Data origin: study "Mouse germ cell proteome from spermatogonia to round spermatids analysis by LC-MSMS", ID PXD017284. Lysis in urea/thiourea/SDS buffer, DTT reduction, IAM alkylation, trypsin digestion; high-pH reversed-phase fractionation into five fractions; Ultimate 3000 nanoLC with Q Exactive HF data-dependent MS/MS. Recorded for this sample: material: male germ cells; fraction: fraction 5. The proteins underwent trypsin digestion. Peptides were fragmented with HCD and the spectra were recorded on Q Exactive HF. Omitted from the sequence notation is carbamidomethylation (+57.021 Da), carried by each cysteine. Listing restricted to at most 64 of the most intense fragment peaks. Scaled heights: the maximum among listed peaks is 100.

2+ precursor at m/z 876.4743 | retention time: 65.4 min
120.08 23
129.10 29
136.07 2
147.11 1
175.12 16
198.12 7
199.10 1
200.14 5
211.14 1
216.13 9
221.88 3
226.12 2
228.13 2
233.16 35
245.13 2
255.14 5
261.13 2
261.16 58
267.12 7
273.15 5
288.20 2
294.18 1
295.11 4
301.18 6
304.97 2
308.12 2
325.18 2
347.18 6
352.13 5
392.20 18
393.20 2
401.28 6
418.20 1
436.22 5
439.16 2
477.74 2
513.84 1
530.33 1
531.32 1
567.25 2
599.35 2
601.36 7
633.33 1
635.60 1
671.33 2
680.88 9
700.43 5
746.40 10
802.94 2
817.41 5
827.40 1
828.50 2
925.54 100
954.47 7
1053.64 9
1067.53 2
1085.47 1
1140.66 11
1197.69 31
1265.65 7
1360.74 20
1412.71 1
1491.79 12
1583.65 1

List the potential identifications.
FLMYGSKPQVAEIIR, firm, 99%

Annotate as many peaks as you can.
925.54 = y8 | 261.16 = b2 | 233.16 = a2 | 1197.69 = y11 | 120.08 = imm F | 1360.74 = y12 | 392.20 = b3 | 175.12 = y1 | 1491.79 = y13 | 1140.66 = y10 | 746.40 = y13++ | 680.88 = y12++ | 216.13 = int. SK | 1053.64 = y9 | 267.12 = int. MY-CO | 601.36 = y5 | 198.12 = int. PQ-CO | 401.28 = y3 | 352.13 = int. MYG | 255.14 = int. GSK-H2O | 436.22 = int. YGSK | 700.43 = y6 | 273.15 = int. GSK | 295.11 = int. MY | 136.07 = imm Y | 599.35 = y11++ | 439.16 = int. MYGS | 308.12 = int. YGS | 245.13 = int. LM | 802.94 = y14++ | 288.20 = y2 | 828.50 = y7 | 325.18 = int. PQV | 226.12 = int. PQ | 530.33 = y4
Further peaks fit a co-eluting peptide: NLYHNLCTSLFPTIHGNDEVKR [z=3] - 228.13 = b2 | 531.32 = y4 | 817.41 = y7 | 954.47 = y8 | 1265.65 = y11